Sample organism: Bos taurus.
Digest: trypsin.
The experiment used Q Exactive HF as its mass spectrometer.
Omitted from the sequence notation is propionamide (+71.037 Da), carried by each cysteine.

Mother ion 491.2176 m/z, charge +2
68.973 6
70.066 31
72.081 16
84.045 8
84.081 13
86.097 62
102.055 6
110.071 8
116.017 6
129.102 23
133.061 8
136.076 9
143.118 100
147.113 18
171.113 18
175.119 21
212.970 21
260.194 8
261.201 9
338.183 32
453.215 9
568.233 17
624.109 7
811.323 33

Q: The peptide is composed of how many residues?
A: Length: 8 residues.

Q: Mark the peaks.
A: 84.045 [immonium Q-NH3] | 86.097 [immonium L/I] | 136.076 [immonium Y] | 143.118 [a2] | 171.113 [b2] | 175.119 [y1] | 338.183 [y2] | 568.233 [y4] | 811.323 [y6]

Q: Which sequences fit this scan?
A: GLDQDDYR
ID confidence: very strong, 99%

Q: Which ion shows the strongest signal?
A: It is a2 at m/z 143.118: the first 2 residues (GL), charge 1+, minus CO.

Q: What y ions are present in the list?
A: y1, y2, y4 and y6.